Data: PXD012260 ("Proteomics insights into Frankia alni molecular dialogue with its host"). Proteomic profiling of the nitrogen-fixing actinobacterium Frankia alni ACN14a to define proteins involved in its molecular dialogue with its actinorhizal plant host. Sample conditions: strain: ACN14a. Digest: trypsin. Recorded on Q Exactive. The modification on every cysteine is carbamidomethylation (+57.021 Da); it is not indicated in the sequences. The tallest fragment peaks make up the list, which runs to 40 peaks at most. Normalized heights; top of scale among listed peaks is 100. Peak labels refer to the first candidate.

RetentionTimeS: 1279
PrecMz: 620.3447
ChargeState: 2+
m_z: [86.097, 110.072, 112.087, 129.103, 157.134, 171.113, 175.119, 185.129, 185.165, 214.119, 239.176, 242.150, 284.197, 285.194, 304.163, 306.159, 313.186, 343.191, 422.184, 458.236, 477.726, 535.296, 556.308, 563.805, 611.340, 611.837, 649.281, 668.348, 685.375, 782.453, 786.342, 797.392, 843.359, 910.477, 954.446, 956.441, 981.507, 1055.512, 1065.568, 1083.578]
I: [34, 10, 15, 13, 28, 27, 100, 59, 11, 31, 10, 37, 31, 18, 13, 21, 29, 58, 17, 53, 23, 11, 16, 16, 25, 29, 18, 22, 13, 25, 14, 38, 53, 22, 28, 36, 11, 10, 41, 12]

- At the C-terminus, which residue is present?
  Arginine (R).

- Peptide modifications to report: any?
  No modification to report.

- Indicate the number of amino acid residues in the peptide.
  Peptide length = 12 residues.

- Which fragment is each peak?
  y1 +R 175.119, y2 +E 304.163, y4 +PG 458.236, y6 +AR 685.375, y6^2+ 343.191, y10^2+ 535.296, y11^2+ +G 563.805, b2 +LG 171.113, b3 +A 242.150, b4 +A 313.186, b8 782.453, b11 +PGE 1065.568, y6-NH3 668.348, y7-NH3 797.392, y8-NH3 910.477, y9-NH3 981.507, a4 285.194, prec-H2O^2+ 611.340, prec-NH3^2+ 611.837, imm(L/I) 86.097, imm(R-NH3) 112.087

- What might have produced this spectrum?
  - LGAALEARPGER | 99%
Probable co-eluting peptide: ALVIGHTDEER (2+, m/z 620.32): b2 185.129, b3 284.197, y5 649.281, y6 786.342, y7 843.359, y8 956.441, y9 1055.512